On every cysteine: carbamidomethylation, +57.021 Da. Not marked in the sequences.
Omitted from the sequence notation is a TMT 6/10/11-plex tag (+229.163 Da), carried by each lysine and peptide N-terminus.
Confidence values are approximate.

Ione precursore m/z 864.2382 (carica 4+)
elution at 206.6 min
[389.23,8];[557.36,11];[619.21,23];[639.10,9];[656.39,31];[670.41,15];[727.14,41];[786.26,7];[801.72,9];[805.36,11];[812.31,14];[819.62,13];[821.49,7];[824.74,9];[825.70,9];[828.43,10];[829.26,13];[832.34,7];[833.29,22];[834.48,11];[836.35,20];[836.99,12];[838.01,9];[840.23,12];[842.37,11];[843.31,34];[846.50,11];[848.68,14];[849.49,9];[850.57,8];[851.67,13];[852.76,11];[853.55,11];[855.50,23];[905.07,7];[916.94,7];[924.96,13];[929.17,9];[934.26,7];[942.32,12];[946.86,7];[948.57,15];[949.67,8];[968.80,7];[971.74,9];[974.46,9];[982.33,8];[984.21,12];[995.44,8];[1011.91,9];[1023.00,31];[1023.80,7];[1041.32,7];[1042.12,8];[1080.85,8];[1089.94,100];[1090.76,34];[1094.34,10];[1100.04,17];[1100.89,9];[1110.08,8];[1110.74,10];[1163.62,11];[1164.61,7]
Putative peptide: TIILYDTNLPDVSAKDFEKVDLTR (prob. 99%)
Modifications: only the fixed ones; Elemental formula: C148[13C]12H260N33[15N]3O47; Theoretical neutral mass: 3452.9375 Da; Precursor mass error: -4.0 ppm; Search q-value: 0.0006; Source protein: Ketohexokinase (Khk, Q02974); Stretches of unproven order: Y5-D6, T7-N8, S13-D16, F17-D21, L22-R24
Annotated peaks:
[389.23,8] = y(3);[557.36,11] = b(3);[619.21,23] = unassigned;[639.10,9] = unassigned;[656.39,31] = y(13)^3;[670.41,15] = b(4);[727.14,41] = y(15)^3;[786.26,7] = unassigned;[801.72,9] = unassigned;[805.36,11] = unassigned;[812.31,14] = unassigned;[819.62,13] = unassigned;[821.49,7] = unassigned;[824.74,9] = unassigned;[825.70,9] = unassigned;[828.43,10] = unassigned;[829.26,13] = unassigned;[832.34,7] = unassigned;[833.29,22] = unassigned;[834.48,11] = unassigned;[836.35,20] = y(18)^3;[836.99,12] = unassigned;[838.01,9] = unassigned;[840.23,12] = unassigned;[842.37,11] = unassigned;[843.31,34] = unassigned;[846.50,11] = unassigned;[848.68,14] = unassigned;[849.49,9] = unassigned;[850.57,8] = unassigned;[851.67,13] = unassigned;[852.76,11] = unassigned;[853.55,11] = unassigned;[855.50,23] = unassigned;[905.07,7] = unassigned;[916.94,7] = unassigned;[924.96,13] = unassigned;[929.17,9] = unassigned;[934.26,7] = y(12)^2;[942.32,12] = unassigned;[946.86,7] = unassigned;[948.57,15] = b(6);[949.67,8] = b(6)+i;[968.80,7] = unassigned;[971.74,9] = unassigned;[974.46,9] = unassigned;[982.33,8] = unassigned;[984.21,12] = unassigned;[995.44,8] = unassigned;[1011.91,9] = unassigned;[1023.00,31] = b(21)^3;[1023.80,7] = unassigned;[1041.32,7] = y(14)^2;[1042.12,8] = y(23)^3;[1080.85,8] = unassigned;[1089.94,100] = y(15)^2;[1090.76,34] = unassigned;[1094.34,10] = unassigned;[1100.04,17] = unassigned;[1100.89,9] = unassigned;[1110.08,8] = b(16)^2;[1110.74,10] = unassigned;[1163.62,11] = b(8);[1164.61,7] = b(8)+i

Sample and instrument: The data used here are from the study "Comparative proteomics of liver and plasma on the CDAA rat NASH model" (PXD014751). The material is from Rattus norvegicus. Conditions of this sample: strain: Han Wistar (RjHan:WI); time: 12 weeks on diet; diet: CDAA and CSAA animals mixed in one TMT plex. The protease used was trypsin. Run on Orbitrap Fusion Lumos, fragmented with CID. Fragment m/z values are accurate only to about 0.5.